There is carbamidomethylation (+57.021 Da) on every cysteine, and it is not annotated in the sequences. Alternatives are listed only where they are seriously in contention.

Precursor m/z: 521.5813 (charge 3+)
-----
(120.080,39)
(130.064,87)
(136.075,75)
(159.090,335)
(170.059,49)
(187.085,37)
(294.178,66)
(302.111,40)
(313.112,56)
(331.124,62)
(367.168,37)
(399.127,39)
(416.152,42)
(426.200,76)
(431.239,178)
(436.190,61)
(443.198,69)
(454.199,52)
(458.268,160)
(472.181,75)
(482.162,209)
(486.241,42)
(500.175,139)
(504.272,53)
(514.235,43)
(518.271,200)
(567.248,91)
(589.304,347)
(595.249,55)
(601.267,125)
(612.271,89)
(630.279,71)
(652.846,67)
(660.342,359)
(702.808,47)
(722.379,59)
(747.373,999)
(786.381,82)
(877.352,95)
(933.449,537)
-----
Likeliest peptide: WDNTLWSAASHFK
Probability: 99%
Elemental formula: C73H99N19O20; Calculated mass: 1561.7314 Da; Precursor mass error: -5.9 ppm; Share of listed intensity explained: 69%; Bond coverage: 9 of 12; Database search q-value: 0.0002; Source protein: 1,4-alpha-glucan branching enzyme (PPAR00522_LOCUS14959, A0A7S0YKA0); Position in protein: 189-201; Stretches of unproven order: W1-D2, T4-L5, F12-K13
Matched peaks: 120.080 (immonium F) | 159.090 (immonium W) | 294.178 (y2) | 302.111 (b2) | 313.112 (int DNT-H2O) | 331.124 (int DNT) | 367.168 (int AASH) | 399.127 (b3-NH3) | 416.152 (b3) | 431.239 (y3) | 443.198 (int ASHF) | 500.175 (b4-NH3) | 518.271 (y4) | 589.304 (y5) | 612.271 (b5-H2O) | 630.279 (b5) | 660.342 (y6) | 747.373 (y7) | 933.449 (y8)

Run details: Biological source: Polytomella sp. SAG 198.80. Total cell proteins stacked in 12% SDS-PAGE, in-gel trypsin digestion; nanoLC-MS/MS on Ultimate 3000 RSLCnano with C18 column (80 min gradient) and Q Exactive HF; label-free MS1 quantification. Sample conditions: strain: SAG 198.80; material: cells; medium: HAP medium with acetate (1 gC/L); time: exponential growth phase. Proteolytic enzyme: trypsin. Instrument of acquisition: Q Exactive HF.